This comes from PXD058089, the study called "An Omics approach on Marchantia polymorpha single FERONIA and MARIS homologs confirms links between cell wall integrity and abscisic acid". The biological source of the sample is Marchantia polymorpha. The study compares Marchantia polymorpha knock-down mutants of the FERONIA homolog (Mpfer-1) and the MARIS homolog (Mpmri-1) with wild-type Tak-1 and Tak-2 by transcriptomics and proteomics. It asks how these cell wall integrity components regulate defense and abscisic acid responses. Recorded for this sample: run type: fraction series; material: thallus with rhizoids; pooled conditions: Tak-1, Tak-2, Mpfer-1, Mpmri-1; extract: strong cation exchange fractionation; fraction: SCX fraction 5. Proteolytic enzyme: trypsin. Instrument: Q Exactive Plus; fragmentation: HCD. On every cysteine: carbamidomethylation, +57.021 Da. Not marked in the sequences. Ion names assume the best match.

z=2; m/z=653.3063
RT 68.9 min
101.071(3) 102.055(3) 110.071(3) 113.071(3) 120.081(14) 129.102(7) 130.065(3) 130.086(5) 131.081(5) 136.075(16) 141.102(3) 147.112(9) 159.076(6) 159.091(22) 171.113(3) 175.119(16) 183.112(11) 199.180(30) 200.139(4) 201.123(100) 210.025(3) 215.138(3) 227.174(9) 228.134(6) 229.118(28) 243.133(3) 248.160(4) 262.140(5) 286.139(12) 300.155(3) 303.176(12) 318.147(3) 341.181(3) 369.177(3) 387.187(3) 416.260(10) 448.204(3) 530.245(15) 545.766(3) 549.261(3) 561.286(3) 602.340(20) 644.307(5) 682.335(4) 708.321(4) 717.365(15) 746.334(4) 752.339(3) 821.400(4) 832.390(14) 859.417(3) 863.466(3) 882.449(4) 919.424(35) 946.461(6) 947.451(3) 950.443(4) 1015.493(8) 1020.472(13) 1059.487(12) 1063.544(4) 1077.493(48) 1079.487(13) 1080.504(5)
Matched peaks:
101.071  immonium Q
131.081  internal-GT-CO
159.076  internal-GT
159.091  immonium W
171.113  internal-LG
175.119  y1
201.123  a2
229.118  b2
286.139  b3
303.176  y2
369.177  b4-H2O
387.187  b4
416.260  y3
530.245  y9-H2O++
602.340  y4
717.365  y5
832.390  y6
919.424  y7
1020.472  y8
1059.487  y9-H2O
1077.493  y9
Best candidate: DLGTSDDWIQR
Certainty: 99%
Other candidates: none
Modifications: none; Elemental formula: C55H84N16O21; Monoisotopic mass: 1304.5997 Da; Mass error: -1.3 ppm; From protein: Nitrate reductase (AXG93_3217s1190, A0A176VXJ2); Residues: 183-193; Measured neutral mass: 1304.598 Da